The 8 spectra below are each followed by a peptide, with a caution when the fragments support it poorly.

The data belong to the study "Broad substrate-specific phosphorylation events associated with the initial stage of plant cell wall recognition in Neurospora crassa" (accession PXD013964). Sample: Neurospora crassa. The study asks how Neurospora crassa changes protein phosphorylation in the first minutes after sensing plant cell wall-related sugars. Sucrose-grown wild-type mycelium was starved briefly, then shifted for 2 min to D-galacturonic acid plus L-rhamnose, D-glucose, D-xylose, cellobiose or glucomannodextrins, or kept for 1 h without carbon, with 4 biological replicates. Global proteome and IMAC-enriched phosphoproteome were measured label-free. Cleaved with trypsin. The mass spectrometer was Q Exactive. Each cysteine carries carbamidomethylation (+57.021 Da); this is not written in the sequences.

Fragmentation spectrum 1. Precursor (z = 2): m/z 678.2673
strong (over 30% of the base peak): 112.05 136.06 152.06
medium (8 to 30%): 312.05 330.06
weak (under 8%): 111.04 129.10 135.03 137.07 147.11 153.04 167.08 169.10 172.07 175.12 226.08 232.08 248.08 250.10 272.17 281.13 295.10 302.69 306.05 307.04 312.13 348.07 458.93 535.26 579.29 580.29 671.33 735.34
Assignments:
m/z 147.11: y1+
m/z 735.34: y6+
m/z 172.07: b2+
m/z 129.10: y1-H2O+
m/z 226.08: b3-NH3+
m/z 312.13: b4-H3PO4+
Best match: NGAS[Phospho]PNPSEQM[Oxidation]K (confidence 90%)
Matched intensity: 4%
Backbone bonds with an ion: 3 of 11
Species: Neurospora crassa

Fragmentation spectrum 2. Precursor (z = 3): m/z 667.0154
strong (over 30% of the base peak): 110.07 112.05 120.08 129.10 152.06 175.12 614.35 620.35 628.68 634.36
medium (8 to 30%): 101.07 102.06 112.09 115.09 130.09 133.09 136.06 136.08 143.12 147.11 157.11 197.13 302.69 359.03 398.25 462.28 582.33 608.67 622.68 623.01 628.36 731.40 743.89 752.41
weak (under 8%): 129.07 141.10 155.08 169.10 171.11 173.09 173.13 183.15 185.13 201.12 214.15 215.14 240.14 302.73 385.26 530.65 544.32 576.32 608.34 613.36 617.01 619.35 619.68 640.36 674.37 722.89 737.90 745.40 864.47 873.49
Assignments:
m/z 175.12: y1+
m/z 385.26: y3+
m/z 398.25: b3+
m/z 157.11: y1-H2O+
m/z 752.41: y13-H3PO4++
m/z 101.07: a1+
m/z 214.15: a2+
m/z 634.36: prec-H3PO4+++
m/z 102.06: immonium E
m/z 112.09: immonium R-NH3
Best match: QLRPPTRGS[Phospho]EQQRPLR (confidence 35%); else QLRPPT[Phospho]RGSEQQRPLR (confidence 25%)
Too few site-determining ions to place the modification firmly.

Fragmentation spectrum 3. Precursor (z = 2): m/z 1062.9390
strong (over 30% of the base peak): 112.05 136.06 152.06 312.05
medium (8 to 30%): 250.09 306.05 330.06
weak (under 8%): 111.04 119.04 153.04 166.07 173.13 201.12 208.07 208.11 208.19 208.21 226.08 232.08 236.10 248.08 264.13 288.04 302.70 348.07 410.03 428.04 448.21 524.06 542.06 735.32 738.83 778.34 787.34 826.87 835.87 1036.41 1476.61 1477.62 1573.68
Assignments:
m/z 448.21: y4+
m/z 735.32: y7+
m/z 1036.41: y10+
m/z 1476.61: y15+
m/z 738.83: y15++
m/z 1573.68: y16+
m/z 787.34: y16++
m/z 835.87: y17++
m/z 201.12: b2+
m/z 778.34: y16-H2O++
m/z 826.87: y17-H2O++
m/z 173.13: a2+
m/z 1477.62: y15+ isotope
Best match: TVSS[Phospho]PPPGSAQGEDTADRGES (confidence 65%); else TVS[Phospho]SPPPGSAQGEDTADRGES (confidence 25%)
Too few site-determining ions to place the modification firmly.
Species: Neurospora crassa

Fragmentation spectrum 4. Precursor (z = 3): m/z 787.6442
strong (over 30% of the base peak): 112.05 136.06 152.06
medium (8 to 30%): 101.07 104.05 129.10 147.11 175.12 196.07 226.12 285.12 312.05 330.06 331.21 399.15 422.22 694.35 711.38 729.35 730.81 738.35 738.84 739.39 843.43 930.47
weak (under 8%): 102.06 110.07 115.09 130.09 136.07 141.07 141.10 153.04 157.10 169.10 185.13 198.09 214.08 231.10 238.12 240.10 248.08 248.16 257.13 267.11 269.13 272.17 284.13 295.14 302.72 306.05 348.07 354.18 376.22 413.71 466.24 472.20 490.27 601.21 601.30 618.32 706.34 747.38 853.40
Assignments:
m/z 147.11: y1+
m/z 248.16: y2+
m/z 376.22: y4+
m/z 490.27: y5+
m/z 618.32: y6+
m/z 843.43: y8+
m/z 422.22: y8++
m/z 930.47: y9+
m/z 129.10: y1-H2O+
m/z 130.09: y1-NH3+
m/z 601.30: y6-NH3+
m/z 729.35: y7-NH3+
m/z 413.71: y8-NH3++
m/z 214.08: b3-H2O+
m/z 285.12: b4-H2O+
m/z 101.07: immonium Q
m/z 102.06: immonium E
m/z 104.05: immonium M
Best match: GSSAPADDSDSMT[Phospho]ESPQQNGATK (confidence 45%); else GSSAPADDSDS[Phospho]MTESPQQNGATK (confidence 15%); else GSS[Phospho]APADDSDSMTESPQQNGATK (confidence 10%); else GSSAPADDS[Phospho]DSMTESPQQNGATK (confidence 5%)
Too few site-determining ions to place the modification firmly.

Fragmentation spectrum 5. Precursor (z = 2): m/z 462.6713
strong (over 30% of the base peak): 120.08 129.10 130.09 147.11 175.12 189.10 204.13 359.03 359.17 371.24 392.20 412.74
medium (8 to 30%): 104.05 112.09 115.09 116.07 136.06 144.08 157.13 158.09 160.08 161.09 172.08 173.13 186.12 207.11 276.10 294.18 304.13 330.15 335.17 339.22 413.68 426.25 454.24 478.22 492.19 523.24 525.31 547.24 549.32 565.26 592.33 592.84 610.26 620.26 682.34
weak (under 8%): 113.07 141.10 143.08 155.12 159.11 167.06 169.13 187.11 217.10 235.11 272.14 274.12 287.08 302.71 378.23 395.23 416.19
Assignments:
m/z 147.11: y1+
m/z 204.13: y2+
m/z 335.17: y3+
m/z 392.20: y4+
m/z 523.24: y5+
m/z 129.10: y1-H2O+
m/z 130.09: y1-NH3+
m/z 186.12: y2-H2O+
m/z 187.11: y2-NH3+
m/z 217.10: b2-H3PO4+
m/z 304.13: b3-H3PO4+
m/z 492.19: b5-H3PO4+
m/z 287.08: a2+
m/z 413.68: prec-H3PO4++
m/z 276.10: internal SMG
m/z 104.05: immonium M
m/z 120.08: immonium F
Best match: S[Phospho]FSMGMGK (confidence 60%); else SFS[Phospho]MGMGK (confidence 40%)
Too few site-determining ions to place the modification firmly.
Species: Neurospora crassa

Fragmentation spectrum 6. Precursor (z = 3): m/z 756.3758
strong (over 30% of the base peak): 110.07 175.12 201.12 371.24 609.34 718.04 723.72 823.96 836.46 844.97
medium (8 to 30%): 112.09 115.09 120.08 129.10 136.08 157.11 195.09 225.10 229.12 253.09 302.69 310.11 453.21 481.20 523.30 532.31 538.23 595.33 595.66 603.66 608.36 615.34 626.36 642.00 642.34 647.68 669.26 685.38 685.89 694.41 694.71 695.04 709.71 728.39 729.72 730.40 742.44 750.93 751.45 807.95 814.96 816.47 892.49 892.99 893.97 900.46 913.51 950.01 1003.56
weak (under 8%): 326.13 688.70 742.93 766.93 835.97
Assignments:
m/z 175.12: y1+
m/z 371.24: y3+
m/z 626.36: y6+
m/z 893.97: y16++
m/z 642.00: y17+++
m/z 229.12: b2+
m/z 481.20: b4+
m/z 538.23: b5+
m/z 669.26: b6+
m/z 157.11: y1-H2O+
m/z 608.36: y6-H2O+
m/z 609.34: y6-NH3+
m/z 523.30: y10-H3PO4++
m/z 694.41: y13-H3PO4++
m/z 816.47: y15-H3PO4++
m/z 844.97: y16-H3PO4++
m/z 913.51: y17-H3PO4++
m/z 326.13: b3-H2O+
m/z 201.12: a2+
m/z 453.21: a4+
m/z 723.72: prec-H3PO4+++
m/z 195.09: internal HG
m/z 225.10: internal DH-CO
m/z 253.09: internal DH
m/z 310.11: internal DHG
m/z 110.07: immonium H
m/z 112.09: immonium R-NH3
m/z 642.34: y17+++ isotope
Best match: DIDHGMISVRPPS[Phospho]RPASPVR (confidence 60%); else DIDHGMIS[Phospho]VRPPSRPASPVR (confidence 30%); else DIDHGMISVRPPSRPAS[Phospho]PVR (confidence 10%)
Too few site-determining ions to place the modification firmly.
Species: Neurospora crassa

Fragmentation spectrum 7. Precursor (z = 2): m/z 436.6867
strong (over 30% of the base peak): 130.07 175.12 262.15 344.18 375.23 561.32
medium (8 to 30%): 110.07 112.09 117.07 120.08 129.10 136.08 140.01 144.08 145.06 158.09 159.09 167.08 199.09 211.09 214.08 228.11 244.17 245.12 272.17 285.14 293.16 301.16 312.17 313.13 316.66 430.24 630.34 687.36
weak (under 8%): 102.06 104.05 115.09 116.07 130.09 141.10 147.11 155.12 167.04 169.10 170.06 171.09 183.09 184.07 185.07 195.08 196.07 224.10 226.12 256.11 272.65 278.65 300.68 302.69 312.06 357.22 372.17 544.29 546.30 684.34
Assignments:
m/z 175.12: y1+
m/z 262.15: y2+
m/z 375.23: y3+
m/z 561.32: y4+
m/z 145.06: b2+
m/z 312.06: b3+
m/z 158.09: y1-NH3+
m/z 245.12: y2-NH3+
m/z 357.22: y3-H2O+
m/z 544.29: y4-NH3+
m/z 272.65: y4-NH3++
m/z 630.34: y5-H3PO4+
m/z 687.36: y6-H3PO4+
m/z 344.18: y6-H3PO4++
m/z 214.08: b3-H3PO4+
m/z 117.07: a2+
m/z 112.09: immonium R-NH3
m/z 159.09: immonium W
Best match: SGS[Phospho]WLSR (confidence 99%)
Matched intensity: 57%
Backbone bonds with an ion: 5 of 6
Species: Neurospora crassa

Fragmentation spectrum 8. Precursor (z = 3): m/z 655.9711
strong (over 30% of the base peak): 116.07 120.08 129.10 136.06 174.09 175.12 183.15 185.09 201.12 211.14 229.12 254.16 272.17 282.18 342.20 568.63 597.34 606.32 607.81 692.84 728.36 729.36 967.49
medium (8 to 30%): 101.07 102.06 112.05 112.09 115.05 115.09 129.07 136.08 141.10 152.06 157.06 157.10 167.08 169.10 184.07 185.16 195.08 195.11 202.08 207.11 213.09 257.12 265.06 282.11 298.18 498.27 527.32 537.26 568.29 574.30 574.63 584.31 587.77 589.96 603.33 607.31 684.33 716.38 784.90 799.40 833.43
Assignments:
m/z 584.31: y5+
m/z 129.10: y1-H2O+
m/z 115.09: a2+
m/z 102.06: immonium E
m/z 112.09: immonium R-NH3
Best match: AAVAS[Phospho]ASAPRTSTMENPPK (confidence 25%); else AAVASASAPRTST[Phospho]MENPPK (confidence 15%); else AAVASASAPRTS[Phospho]TMENPPK (confidence 10%)
Too few site-determining ions to place the modification firmly.